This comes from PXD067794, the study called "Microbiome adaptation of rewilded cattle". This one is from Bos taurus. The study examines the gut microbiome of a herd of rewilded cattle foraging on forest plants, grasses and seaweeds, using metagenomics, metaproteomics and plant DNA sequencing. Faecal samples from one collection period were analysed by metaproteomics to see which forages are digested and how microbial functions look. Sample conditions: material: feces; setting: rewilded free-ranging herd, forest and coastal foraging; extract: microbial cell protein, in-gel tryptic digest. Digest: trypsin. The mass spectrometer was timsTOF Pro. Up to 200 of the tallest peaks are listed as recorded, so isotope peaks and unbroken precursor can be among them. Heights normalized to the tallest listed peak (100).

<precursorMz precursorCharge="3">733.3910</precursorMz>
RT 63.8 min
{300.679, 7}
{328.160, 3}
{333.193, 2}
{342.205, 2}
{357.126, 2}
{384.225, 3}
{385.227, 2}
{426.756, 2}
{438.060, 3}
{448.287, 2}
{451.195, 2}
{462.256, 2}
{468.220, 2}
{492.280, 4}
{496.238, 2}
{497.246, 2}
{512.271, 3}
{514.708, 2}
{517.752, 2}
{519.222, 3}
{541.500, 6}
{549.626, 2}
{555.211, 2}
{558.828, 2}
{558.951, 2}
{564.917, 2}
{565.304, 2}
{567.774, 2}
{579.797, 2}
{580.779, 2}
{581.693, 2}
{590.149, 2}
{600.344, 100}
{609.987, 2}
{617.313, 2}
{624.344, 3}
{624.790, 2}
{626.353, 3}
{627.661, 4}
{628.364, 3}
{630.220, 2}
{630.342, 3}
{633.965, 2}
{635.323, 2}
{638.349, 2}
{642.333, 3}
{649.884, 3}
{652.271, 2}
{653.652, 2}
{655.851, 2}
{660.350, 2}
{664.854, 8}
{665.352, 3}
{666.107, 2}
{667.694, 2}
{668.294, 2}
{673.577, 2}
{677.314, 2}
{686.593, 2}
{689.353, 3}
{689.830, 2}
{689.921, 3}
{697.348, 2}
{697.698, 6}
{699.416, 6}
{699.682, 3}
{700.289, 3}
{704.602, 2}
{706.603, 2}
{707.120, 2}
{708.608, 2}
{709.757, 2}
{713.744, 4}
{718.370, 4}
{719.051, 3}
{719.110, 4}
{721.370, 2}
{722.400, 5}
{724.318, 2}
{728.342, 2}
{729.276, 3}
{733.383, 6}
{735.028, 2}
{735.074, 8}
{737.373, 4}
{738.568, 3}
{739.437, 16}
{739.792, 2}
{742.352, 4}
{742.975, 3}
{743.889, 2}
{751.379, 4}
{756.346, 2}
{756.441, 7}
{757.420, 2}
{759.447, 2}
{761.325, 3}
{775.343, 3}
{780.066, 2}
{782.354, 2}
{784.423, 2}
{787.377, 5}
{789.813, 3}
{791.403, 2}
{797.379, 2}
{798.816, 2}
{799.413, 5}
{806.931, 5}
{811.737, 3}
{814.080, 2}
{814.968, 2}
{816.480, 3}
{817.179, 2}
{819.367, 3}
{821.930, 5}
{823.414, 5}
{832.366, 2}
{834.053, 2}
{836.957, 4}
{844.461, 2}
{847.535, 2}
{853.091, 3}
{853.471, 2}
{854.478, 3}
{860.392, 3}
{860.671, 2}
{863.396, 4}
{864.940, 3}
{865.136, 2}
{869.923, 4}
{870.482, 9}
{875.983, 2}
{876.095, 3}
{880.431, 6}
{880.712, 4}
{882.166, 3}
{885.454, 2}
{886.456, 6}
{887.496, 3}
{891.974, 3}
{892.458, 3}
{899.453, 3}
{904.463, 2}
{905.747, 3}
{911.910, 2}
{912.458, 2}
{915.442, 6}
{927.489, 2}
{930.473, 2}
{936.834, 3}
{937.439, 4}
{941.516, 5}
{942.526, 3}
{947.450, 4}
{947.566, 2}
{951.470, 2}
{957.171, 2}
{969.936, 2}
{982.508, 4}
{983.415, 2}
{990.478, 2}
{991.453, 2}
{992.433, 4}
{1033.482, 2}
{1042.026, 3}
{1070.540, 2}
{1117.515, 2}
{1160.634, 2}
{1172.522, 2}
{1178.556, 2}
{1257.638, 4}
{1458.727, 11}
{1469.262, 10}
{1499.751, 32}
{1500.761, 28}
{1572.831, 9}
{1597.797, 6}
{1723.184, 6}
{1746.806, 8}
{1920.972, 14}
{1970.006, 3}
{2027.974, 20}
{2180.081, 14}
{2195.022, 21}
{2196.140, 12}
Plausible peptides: {"LGNVELINEFQANGVPASGIR": "90%"}
Modifications: none | Chemical formula: C96H156N28O31 | Precursor error: +0.9 ppm | Cleavages seen: 10 of 20 | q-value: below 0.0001 | Source protein: Unconventional myosin-Ia (MYO1A, P10568) | Position in protein: 274-294 | Measured neutral mass: 2197.151 Da
Fragment ions:
| m/z | ion |
|---|---|
| 600.344 | y6 |
| 300.679 | y6++ |
| 699.416 | y7 |
| 756.441 | y8 |
| 870.482 | y9 |
| 941.516 | y10 |
| 1572.831 | y15 |
| 384.225 | b4 |
| 626.353 | b6 |
| 739.437 | b7 |
| 853.471 | b8 |
| 982.508 | b9 |
| 1257.638 | b11 |
| 1499.751 | b14 |
| 462.256 | y10-H2O++ |
| 721.370 | y14-H2O++ |
| 899.453 | y17-NH3++ |
| 496.238 | b5-NH3 |
| 722.400 | b7-NH3 |
| 342.205 | internal VEL |
| 519.222 | internal NEFQ |
| 942.526 | y10 13C |
| 1500.761 | b14 13C |